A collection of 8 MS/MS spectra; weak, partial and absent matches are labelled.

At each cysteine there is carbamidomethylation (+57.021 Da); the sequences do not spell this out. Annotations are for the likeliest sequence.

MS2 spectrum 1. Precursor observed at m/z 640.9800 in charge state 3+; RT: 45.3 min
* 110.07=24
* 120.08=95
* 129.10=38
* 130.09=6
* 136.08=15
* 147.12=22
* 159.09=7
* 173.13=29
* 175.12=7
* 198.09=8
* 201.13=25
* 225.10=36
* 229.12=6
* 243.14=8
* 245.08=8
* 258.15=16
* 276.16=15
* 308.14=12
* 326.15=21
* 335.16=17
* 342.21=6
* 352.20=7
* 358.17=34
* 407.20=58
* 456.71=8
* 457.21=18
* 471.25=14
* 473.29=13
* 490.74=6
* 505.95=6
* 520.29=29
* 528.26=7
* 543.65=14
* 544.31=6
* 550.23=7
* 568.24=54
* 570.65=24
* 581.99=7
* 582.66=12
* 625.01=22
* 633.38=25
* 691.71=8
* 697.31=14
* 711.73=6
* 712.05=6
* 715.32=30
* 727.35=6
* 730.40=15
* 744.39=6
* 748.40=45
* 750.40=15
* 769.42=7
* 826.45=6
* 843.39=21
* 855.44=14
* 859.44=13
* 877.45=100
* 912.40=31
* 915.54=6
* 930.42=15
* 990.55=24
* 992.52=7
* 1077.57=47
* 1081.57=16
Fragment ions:
ion	m/z
imm. H	110.07
imm. F	120.08
y1-18	129.10
y1-17	130.09
y1	147.12
internal-SL-28	173.13
internal-SL	201.13
b2	225.10
internal-DL	229.12
internal-LE	243.14
internal-ED	245.08
y2-18	258.15
y2	276.16
b3-18	308.14
b3	326.15
internal-DLI	342.21
internal-HTL	352.20
internal-LED	358.17
y3	407.20
internal-LEDL	471.25
y4	520.29
y5	633.38
y6-18	730.40
y6	748.40
y7-18	859.44
y7	877.45
y9	1077.57
Putative peptide: SHTLEFQSLEDLIMEK as its M+1 isotope
Probability: 50%
Runners-up: SHTLEFQ(+0.98)SLEDLIMEK, probability 40%
Observed mass: 1919.918 Da (M+1 peak)

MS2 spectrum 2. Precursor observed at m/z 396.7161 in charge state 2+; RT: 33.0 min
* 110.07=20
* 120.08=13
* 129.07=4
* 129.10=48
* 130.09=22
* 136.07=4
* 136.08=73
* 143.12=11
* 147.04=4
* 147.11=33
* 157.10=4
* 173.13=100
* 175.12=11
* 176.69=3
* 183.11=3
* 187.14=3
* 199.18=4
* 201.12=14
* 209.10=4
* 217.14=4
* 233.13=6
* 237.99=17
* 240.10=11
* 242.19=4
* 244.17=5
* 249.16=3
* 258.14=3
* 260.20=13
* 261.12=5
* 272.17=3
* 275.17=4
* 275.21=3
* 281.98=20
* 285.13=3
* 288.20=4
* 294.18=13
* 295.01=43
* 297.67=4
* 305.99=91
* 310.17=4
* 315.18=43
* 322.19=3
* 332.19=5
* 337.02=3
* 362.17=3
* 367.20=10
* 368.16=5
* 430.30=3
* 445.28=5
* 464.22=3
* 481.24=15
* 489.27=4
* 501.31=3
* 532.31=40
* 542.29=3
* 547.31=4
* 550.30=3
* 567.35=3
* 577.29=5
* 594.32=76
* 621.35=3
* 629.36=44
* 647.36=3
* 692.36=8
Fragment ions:
ion	m/z
y1-18	129.10
y1-17	130.09
imm. Y	136.08
y1	147.11
a2	233.13
y2-17	258.14
b2	261.12
y2	275.17
y6(2+)	315.18
y3	332.19
y4	445.28
y5	532.31
y6	629.36
Putative peptide: YPSLGQK
Probability: 99%
Mods: none; Observed mass: 791.418 Da

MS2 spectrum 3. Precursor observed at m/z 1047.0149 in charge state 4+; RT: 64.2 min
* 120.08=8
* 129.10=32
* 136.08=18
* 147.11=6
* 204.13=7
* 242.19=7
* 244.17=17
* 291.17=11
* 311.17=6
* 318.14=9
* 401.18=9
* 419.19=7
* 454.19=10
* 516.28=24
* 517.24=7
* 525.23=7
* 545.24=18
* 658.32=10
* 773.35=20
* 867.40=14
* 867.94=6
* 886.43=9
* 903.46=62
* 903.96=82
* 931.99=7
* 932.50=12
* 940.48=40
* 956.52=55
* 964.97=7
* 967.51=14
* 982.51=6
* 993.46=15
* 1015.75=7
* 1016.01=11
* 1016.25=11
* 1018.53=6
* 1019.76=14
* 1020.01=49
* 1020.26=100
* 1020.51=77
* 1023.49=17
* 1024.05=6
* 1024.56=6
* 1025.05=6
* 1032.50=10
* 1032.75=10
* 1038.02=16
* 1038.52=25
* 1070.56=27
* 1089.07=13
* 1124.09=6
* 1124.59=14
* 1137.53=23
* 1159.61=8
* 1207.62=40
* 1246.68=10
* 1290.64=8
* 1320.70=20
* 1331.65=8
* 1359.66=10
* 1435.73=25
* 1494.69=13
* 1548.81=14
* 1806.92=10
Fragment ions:
ion	m/z
y1-18	129.10
imm. Y	136.08
y1	147.11
y2	204.13
y3	291.17
b4-17	454.19
y6	516.28
b5-17	525.23
b8-17	867.40
y18(2+)	903.46
y18(2+) M+1	903.96
y19(2+)	967.51
y20(2+)	1024.05
y22(2+)	1124.09
y22(2+) M+1	1124.59
y23(2+)	1159.61
Putative peptide: QNIDAGERPCLQGYYTAAELKPVLDRPPQDSNAPGASGK as its M+1 isotope
Probability: 35%
Runners-up: QN(+0.98)IDAGERPCLQGYYTAAELKPVLDRPPQDSNAPGASGK, probability 10%; Q(+0.98)NIDAGERPCLQGYYTAAELKPVLDRPPQDSNAPGASGK, probability 10%; QNIDAGERPCLQ(+0.98)GYYTAAELKPVLDRPPQDSNAPGASGK, probability 5%
Observed mass: 4184.030 Da (M+1 peak)

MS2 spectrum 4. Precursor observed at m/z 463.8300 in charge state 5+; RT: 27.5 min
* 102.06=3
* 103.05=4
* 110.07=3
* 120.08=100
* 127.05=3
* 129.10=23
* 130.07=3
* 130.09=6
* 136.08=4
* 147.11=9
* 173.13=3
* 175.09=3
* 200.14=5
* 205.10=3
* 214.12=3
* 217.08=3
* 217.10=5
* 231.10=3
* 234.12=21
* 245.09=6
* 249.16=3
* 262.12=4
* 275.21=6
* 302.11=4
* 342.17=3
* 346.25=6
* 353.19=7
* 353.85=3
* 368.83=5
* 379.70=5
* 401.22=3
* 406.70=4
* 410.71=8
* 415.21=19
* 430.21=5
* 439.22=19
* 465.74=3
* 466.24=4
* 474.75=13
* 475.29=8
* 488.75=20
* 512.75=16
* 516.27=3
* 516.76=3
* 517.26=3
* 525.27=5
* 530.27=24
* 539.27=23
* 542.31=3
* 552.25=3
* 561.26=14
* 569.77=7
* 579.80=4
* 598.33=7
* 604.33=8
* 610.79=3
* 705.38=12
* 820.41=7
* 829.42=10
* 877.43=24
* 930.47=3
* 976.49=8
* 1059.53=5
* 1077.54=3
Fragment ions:
ion	m/z
imm. E	102.06
imm. H	110.07
imm. F	120.08
y1-18	129.10
y1-17	130.09
imm. Y	136.08
y1	147.11
internal-AK	200.14
internal-FG	205.10
internal-VN	214.12
internal-SE	217.08
internal-TE	231.10
internal-NF-28	234.12
internal-NF	262.12
y2	275.21
y9(3+)	342.17
y3	346.25
y6(2+)	353.19
b6(2+)	379.70
b7-17(2+)	406.70
y7(2+)	410.71
b7(2+)	415.21
y8-18(2+)	430.21
y8(2+)	439.22
y4	475.29
b8(2+)	488.75
y9(2+)	512.75
b9-18(2+)	530.27
b9(2+)	539.27
b4	542.31
y10-17(2+)	561.26
y10(2+)	569.77
b10-18(2+)	579.80
y5	604.33
y11-17(2+)	610.79
y6	705.38
y7	820.41
b7	829.42
y8	877.43
b8	976.49
b9-18	1059.53
b9	1077.54
Putative peptide: KLYHSEAFTVNFGDTEEAKK as its M+1 isotope
Probability: 60%
Runners-up: KLYHSEAFTVN(+0.98)FGDTEEAKK, probability 30%
Observed mass: 2314.114 Da (M+1 peak)

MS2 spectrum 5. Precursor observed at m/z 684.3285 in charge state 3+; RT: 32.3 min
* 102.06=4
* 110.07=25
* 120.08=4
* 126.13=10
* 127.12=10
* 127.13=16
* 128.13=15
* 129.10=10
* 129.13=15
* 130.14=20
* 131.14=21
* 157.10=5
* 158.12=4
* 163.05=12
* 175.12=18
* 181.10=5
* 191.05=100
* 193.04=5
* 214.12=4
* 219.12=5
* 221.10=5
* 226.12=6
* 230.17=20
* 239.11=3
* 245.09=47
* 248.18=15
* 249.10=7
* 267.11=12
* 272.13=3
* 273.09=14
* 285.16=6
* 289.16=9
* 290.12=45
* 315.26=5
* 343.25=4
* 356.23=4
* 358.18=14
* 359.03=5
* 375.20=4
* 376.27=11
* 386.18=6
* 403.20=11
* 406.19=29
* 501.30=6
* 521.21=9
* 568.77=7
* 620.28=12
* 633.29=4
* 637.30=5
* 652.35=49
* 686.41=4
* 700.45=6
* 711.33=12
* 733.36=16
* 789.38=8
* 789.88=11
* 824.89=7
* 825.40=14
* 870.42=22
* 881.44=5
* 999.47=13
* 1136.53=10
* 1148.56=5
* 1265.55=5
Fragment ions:
ion	m/z
imm. E	102.06
imm. H	110.07
internal-GV-28	129.10
internal-GV	157.10
a1	163.05
y1	175.12
b1	191.05
internal-GVG	214.12
b2-64	226.12
internal-EH-28	239.11
internal-EH-18	249.10
internal-EH	267.11
internal-AGVG	285.16
b2	290.12
y6-18(2+)	358.18
a3	375.20
b3	403.20
y3	406.19
y4	521.21
y9(2+)	568.77
y5	620.28
y10(2+)	633.29
y12(2+)	711.33
y6	733.36
y14(2+)	789.38
y14(2+) M+1	789.88
y15(2+)	824.89
y7	870.42
y16(2+)	881.44
y8	999.47
y9	1136.53
Putative peptide: (+43.01)-M(+15.99)VLAGVGVEHEHLVDCAR
Probability: 99%
Mods: carbamylation on the N-terminus and oxidation on M1; Observed mass: 2049.964 Da

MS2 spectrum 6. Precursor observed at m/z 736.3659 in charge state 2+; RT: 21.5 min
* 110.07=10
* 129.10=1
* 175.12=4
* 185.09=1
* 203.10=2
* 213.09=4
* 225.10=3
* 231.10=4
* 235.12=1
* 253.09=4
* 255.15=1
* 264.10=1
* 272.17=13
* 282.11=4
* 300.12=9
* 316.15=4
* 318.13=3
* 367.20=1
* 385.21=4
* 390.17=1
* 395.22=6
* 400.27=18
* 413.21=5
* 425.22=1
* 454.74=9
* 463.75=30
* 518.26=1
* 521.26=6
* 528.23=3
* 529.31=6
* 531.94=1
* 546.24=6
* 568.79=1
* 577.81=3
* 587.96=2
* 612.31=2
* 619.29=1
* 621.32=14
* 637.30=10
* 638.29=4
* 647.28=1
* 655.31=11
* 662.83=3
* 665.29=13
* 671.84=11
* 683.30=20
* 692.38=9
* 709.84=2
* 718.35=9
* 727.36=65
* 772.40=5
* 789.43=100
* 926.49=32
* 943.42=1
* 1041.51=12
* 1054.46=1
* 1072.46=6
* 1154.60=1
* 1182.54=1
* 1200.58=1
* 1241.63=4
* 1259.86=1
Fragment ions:
ion	m/z
imm. H	110.07
y1	175.12
a2	203.10
b2-18	213.09
internal-DH-28	225.10
b2	231.10
internal-HP	235.12
internal-DH	253.09
y2-17	255.15
y2	272.17
b3-18	300.12
internal-SLD	316.15
b3	318.13
internal-PYE	390.17
y6(2+)	395.22
y3	400.27
b4-18	413.21
y7-18(2+)	454.74
y7(2+)	463.75
internal-PYEK	518.26
y8(2+)	521.26
b5-18	528.23
y4	529.31
b5	546.24
y9-18(2+)	568.79
y9(2+)	577.81
y10-18(2+)	612.31
y10(2+)	621.32
a6	655.31
y11-18(2+)	662.83
b6-18	665.29
y11(2+)	671.84
b6	683.30
y5	692.38
p-18(2+)	727.36
y6-17	772.40
y6	789.43
y7	926.49
b8	943.42
y8	1041.51
b9-18	1054.46
b9	1072.46
y9	1154.60
b10-18	1182.54
y10	1241.63
Putative peptide: ETSLDHPYEKPR
Probability: 99%
Mods: none; Observed mass: 1470.717 Da

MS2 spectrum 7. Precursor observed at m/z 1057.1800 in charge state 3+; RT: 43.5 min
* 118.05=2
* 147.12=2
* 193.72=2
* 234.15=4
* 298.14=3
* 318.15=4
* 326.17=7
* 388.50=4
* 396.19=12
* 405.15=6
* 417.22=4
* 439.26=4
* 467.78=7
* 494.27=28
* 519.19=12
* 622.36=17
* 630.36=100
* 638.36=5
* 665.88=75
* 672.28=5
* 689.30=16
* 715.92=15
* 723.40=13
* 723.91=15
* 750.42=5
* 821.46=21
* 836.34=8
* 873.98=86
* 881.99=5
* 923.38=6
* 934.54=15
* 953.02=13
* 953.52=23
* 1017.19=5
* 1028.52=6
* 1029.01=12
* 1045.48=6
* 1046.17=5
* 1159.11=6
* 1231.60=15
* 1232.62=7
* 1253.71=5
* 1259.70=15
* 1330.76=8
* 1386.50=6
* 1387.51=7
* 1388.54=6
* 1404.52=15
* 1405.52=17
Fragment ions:
ion	m/z
y1	147.12
y2	234.15
internal-APE	298.14
internal-PGY	318.15
internal-PEV	326.17
internal-PGYV	417.22
internal-PEVL	439.26
y8(2+)	467.78
y4	494.27
y5	622.36
y11(2+)	630.36
internal-PEVLAQ	638.36
y12(2+)	665.88
y6	750.42
y7	821.46
y16(2+)	873.98
y8	934.54
y18(2+)	953.02
y18(2+) M+1	953.52
y11	1259.70
y12	1330.76
Putative peptide: (+42.01)-MEQNGIMSTACGTPGYVAPEVLAQKPYSK
Probability: 90%
Mods: acetylation on the N-terminus; Observed mass: 3168.518 Da

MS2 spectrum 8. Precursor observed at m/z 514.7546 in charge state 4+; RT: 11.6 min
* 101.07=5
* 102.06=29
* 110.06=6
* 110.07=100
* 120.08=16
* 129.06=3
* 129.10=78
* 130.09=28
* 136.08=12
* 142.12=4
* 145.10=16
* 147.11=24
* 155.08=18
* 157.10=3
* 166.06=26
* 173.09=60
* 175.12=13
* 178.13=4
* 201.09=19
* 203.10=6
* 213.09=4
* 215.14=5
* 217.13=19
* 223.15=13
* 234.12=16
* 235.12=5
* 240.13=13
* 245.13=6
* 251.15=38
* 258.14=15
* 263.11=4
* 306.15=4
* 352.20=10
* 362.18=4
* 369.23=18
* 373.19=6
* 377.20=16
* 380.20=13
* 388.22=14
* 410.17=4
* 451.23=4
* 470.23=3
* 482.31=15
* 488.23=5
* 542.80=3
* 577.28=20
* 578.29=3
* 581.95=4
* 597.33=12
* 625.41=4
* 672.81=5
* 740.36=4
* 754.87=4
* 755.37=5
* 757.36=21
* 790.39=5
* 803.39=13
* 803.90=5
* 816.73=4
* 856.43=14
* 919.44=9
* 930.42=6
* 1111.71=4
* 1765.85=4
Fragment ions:
ion	m/z
imm. Q	101.07
imm. E	102.06
imm. H	110.07
imm. F	120.08
y1-18	129.10
y1-17	130.09
y1	147.11
a2	173.09
b2	201.09
y2-18	258.14
internal-EIH-18	362.18
internal-PFQ	373.19
y3	377.20
internal-EIH	380.20
b4	451.23
y4-18	488.23
y5	577.28
y12-17(2+)	672.81
b13(2+)	740.36
y13(2+)	754.87
y13(2+) M+1	755.37
y7	790.39
y14(2+)	803.39
y8	919.44
Putative peptide: AEIHPFQGEKENVAETEK
Probability: 90%
Mods: none; Observed mass: 2054.989 Da

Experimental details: Sample from Homo sapiens. The digestion used trypsin. Fragmentation: HCD.